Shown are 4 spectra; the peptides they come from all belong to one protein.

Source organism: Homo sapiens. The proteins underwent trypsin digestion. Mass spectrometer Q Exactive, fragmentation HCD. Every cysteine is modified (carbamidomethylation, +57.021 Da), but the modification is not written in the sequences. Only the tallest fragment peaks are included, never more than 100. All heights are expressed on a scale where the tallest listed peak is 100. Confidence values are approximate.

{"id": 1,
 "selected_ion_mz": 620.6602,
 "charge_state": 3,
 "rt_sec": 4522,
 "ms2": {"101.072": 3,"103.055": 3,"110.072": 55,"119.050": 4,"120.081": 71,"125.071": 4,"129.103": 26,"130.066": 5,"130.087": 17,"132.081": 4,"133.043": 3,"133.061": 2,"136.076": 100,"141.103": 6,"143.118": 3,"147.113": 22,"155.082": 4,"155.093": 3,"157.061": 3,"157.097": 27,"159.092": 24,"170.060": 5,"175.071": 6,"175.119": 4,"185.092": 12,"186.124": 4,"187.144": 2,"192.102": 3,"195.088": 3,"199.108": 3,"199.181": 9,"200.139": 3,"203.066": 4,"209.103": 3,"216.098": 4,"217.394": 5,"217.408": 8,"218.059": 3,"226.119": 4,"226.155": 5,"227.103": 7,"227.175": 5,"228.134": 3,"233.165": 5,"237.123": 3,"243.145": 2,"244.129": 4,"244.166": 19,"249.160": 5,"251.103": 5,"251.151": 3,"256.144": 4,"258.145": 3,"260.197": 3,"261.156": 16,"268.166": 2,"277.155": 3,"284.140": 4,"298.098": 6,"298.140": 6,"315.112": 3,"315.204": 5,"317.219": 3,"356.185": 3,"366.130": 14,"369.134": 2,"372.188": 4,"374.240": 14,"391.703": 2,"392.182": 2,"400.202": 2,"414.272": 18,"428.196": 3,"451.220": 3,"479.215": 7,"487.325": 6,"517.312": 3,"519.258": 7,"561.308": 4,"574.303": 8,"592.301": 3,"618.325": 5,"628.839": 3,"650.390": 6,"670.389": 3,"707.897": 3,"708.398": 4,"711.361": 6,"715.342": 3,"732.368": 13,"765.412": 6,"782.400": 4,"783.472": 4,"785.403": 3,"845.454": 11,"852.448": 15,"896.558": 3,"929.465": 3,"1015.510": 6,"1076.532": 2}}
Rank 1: K(gg)EFVNLYSDYILNK
Certainty: 0.99
Peak labels: immonium F (120.08); y_1-H2O (129.10); y_1-NH3 (130.09); immonium Y (136.08); y_1 (147.11); int. SD-CO (175.07); int. IL-CO (199.18); int. NL-CO (200.14); int. SD (203.07); int. IL (227.18); int. NL (228.13); y_2-H2O (243.15); y_2-NH3 (244.13); y_4 2+ (244.17); int. LY-CO (249.16); int. YS (251.10); y_2 (261.16); int. LY (277.16); int. YSD (366.13); b_2 (372.19); y_3 (374.24); int. DYI (392.18); int. LYSD (479.22); y_4 (487.33); b_3 (519.26); b_4 (618.33); y_5 (650.39); b_5-NH3 (715.34); b_5 (732.37); y_6 (765.41); b_6 (845.45); y_7 (852.45); y_8 (1015.51)
Likely co-fragmented peptide: SPWGCVGHGALYHSQSPEAFFAHCPGIK (5+), giving b_2 (185.09); y_2 (260.20); y_3 (317.22); y_4 (414.27); b_4 (428.20); y_5 (574.30); y_6 (711.36); y_7 (782.40); y_8 (929.47); y_9 (1076.53)

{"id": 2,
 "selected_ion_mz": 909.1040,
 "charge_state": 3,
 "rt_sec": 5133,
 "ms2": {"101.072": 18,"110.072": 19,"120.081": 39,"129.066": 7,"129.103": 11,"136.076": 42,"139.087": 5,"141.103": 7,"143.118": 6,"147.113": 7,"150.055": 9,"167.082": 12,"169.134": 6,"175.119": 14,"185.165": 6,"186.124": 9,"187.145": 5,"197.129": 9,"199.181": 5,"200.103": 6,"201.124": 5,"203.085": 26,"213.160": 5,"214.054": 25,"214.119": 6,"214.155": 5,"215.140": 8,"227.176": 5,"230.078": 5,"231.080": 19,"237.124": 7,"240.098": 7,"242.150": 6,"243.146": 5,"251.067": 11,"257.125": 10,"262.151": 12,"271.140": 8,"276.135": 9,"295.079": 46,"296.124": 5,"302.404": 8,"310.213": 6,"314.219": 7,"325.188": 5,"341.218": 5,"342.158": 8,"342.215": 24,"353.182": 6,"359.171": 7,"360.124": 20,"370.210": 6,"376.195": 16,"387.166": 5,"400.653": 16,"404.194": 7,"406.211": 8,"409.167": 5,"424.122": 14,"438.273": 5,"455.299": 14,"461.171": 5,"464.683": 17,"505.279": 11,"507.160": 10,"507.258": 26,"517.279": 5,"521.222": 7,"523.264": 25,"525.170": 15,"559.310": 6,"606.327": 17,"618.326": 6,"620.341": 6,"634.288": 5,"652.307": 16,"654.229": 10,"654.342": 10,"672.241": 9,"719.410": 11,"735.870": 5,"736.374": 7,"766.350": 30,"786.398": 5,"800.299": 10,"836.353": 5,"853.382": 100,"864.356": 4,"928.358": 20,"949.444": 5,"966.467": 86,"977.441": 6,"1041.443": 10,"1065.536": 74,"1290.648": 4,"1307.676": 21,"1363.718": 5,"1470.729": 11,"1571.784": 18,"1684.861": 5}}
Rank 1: M(ox)M(ox)ETFQQLITYK(gg)VISNEFNSR
Certainty: 0.99
Peak labels: immonium Q (101.07); immonium F (120.08); immonium Y (136.08); y_1 (175.12); int. VI-CO (185.17); int. IT-CO (187.15); int. IT-H2O (197.13); int. LI-CO (199.18); int. IS (201.12); int. VI (213.16); int. QL-CO (214.16); int. IT (215.14); int. LI (227.18); b_2-CH4SO (231.08); int. QL (242.15); int. QQ (257.13); y_2 (262.15); int. FQ (276.14); b_2 (295.08); int. K(gg)V-CO (314.22); int. K(gg)V (342.22); y_3-NH3 (359.17); b_3-CH4SO (360.12); int. QQL (370.21); y_3 (376.20); int. FQQ (404.19); int. YK(gg) (406.21); b_3 (424.12); int. K(gg)VI (455.30); b_4-CH4SO (461.17); int. YK(gg)V (505.28); b_4-H2O (507.16); int. TYK(gg) (507.26); int. FQQL (517.28); y_4 (523.26); b_4 (525.17); int. TYK(gg)V (606.33); int. ITYK(gg) (620.34); y_5 (652.31); b_5-H2O (654.23); y_10 2+ (654.34); b_5 (672.24); y_11 2+ (735.87); y_11 2+ iso1 (736.37); y_6 (766.35); y_12 2+ (786.40); b_6 (800.30); y_7-NH3 (836.35); y_7 (853.38); b_7-CH4SO (864.36); b_7 (928.36); y_8-NH3 (949.44); y_8 (966.47); b_8-CH4SO (977.44); b_8 (1041.44); y_9 (1065.54); y_10-NH3 (1290.65); y_10 (1307.68); y_11 (1470.73); y_12 (1571.78); y_13 (1684.86)

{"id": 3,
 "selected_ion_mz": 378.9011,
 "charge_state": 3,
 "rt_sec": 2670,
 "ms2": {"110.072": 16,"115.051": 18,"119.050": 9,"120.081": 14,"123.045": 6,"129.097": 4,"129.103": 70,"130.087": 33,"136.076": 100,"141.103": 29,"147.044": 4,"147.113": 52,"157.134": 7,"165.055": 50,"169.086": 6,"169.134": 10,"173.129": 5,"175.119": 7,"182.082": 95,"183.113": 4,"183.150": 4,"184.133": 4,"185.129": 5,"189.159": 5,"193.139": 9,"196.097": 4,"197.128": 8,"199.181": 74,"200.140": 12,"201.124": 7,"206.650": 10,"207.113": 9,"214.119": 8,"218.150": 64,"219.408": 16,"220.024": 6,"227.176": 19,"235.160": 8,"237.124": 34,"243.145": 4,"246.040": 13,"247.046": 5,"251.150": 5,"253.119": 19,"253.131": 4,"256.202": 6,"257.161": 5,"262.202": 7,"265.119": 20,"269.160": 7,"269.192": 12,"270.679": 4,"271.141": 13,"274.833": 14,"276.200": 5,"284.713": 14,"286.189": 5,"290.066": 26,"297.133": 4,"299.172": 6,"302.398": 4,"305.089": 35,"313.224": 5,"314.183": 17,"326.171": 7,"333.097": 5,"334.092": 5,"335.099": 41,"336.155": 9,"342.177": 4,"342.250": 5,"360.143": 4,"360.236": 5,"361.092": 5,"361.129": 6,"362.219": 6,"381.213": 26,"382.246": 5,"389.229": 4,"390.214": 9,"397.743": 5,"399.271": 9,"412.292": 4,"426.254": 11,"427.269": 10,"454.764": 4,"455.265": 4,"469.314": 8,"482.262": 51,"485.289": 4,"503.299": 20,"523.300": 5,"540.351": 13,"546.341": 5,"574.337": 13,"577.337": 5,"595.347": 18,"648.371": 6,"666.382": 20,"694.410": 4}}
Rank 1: LLK(gg)AITYAK
Certainty: 0.99
Peak labels: y_1-H2O (129.10); y_1-NH3 (130.09); immonium Y (136.08); y_1 (147.11); a_2 (199.18); y_2-H2O (200.14); y_2-NH3 (201.12); y_2 (218.15); b_2 (227.18); b_3 2+ (235.16); b_4 2+ (270.68); int. TYA (336.16); y_3 (381.21); int. LK(gg)A (427.27); y_7 2+ (454.76); y_7 2+ iso1 (455.27); b_3 (469.31); y_4 (482.26); b_4 (540.35); y_5-H2O (577.34); y_5 (595.35); y_6-H2O (648.37); y_6 (666.38)

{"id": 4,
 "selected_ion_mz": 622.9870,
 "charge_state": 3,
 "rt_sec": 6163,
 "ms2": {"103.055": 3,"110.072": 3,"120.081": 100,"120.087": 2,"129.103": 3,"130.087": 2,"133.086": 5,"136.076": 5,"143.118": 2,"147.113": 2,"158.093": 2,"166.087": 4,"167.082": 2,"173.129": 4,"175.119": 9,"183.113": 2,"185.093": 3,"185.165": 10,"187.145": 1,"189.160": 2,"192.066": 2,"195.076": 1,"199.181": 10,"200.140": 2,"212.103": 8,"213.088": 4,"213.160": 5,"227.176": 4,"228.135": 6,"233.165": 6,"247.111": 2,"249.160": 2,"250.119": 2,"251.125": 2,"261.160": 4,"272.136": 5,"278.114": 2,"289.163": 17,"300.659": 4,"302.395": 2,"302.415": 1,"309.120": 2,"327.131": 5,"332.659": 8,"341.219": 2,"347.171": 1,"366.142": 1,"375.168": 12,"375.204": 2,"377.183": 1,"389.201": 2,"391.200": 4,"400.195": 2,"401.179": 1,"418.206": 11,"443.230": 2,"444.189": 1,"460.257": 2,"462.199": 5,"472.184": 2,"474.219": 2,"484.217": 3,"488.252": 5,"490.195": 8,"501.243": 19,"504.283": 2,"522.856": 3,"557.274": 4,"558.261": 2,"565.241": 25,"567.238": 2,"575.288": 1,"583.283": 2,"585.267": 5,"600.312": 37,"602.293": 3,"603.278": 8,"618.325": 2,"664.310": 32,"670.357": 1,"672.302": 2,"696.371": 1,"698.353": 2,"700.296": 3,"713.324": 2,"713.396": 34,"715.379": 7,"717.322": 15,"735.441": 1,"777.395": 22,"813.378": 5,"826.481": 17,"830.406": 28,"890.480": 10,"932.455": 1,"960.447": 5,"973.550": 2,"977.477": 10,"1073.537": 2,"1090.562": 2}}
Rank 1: DPNYLNLFIIVM(ox)ENR
Certainty: 0.99
Peak labels: immonium F (120.08); immonium Y (136.08); y_1-NH3 (158.09); y_1 (175.12); a_2 (185.09); int. IV-CO (185.17); b_2-H2O (195.08); int. II-CO (199.18); int. LN-CO (200.14); int. PN (212.10); b_2 (213.09); int. IV (213.16); int. II (227.18); int. LN (228.14); int. LF-CO (233.17); int. VM(ox) (247.11); int. NY-CO (250.12); int. LF (261.16); y_2-NH3 (272.14); int. NY (278.11); y_2 (289.16); y_5-CH4SO 2+ (300.66); b_3-H2O (309.12); b_3 (327.13); y_5 2+ (332.66); int. LNL (341.22); int. PNY (375.17); int. NLF (375.20); y_6 2+ (389.20); int. NYL (391.20); y_3-H2O (400.20); y_3-NH3 (401.18); y_3 (418.21); a_4 (462.20); b_4-H2O (472.18); int. PNYL (488.25); b_4 (490.20); y_4-CH4SO (501.24); int. YLNL (504.28); y_4 (565.24); a_5 (575.29); b_5-H2O (585.27); y_5-CH4SO (600.31); int. PNYLN (602.29); b_5 (603.28); y_5 (664.31); b_6-NH3 (700.30); y_6-CH4SO (713.40); int. PNYLNL (715.38); b_6 (717.32); y_6 (777.40); b_7-NH3 (813.38); y_7-CH4SO (826.48); b_7 (830.41); y_7 (890.48); b_8-NH3 (960.45); y_8-CH4SO (973.55); b_8 (977.48); b_9-NH3 (1073.54); b_9 (1090.56)

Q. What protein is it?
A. Ubiquitin-protein ligase E3A (UBE3A, Q05086).

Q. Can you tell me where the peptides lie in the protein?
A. DPNYLNLFIIVMENR (280-294), MMETFQQLITYKVISNEFNSR (339-359), KEFVNLYSDYILNK (711-724), LLKAITYAK (862-870).

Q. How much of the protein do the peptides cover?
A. Out of 875 residues, 59; that is 7%.